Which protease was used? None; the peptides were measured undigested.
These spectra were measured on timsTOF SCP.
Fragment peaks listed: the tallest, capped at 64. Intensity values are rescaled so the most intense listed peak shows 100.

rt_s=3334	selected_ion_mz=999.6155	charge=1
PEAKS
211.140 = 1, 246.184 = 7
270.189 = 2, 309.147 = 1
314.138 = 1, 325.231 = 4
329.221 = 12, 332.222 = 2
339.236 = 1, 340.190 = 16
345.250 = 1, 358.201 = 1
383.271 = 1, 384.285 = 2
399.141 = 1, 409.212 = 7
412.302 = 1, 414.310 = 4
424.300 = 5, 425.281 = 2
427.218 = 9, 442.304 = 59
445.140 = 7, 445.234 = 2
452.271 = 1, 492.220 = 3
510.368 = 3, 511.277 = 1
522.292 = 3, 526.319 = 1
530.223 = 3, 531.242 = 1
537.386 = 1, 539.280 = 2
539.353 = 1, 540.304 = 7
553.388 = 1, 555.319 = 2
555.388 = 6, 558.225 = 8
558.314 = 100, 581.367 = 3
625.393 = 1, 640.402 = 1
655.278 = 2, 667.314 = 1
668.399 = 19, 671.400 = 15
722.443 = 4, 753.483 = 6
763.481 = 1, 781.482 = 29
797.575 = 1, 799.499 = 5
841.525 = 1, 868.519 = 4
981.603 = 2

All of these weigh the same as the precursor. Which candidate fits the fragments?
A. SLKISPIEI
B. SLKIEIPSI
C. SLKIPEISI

Choice C, SLKIPEISI.

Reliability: 99%
Annotated peaks: 332.22 [y_3], 558.31 [y_5], 671.40 [y_6], 799.50 [y_7], 329.22 [b_3], 442.30 [b_4], 539.35 [b_5], 668.40 [b_6], 781.48 [b_7], 868.52 [b_8], 540.30 [y_5-H2O], 424.30 [b_4-H2O], 425.28 [b_4-NH3], 763.48 [b_7-H2O], 414.31 [a_4], 640.40 [a_6], 753.48 [a_7], 981.60 [precursor-H2O], 339.24 [KIP internal], 340.19 [IPE internal], 427.22 [PEIS internal]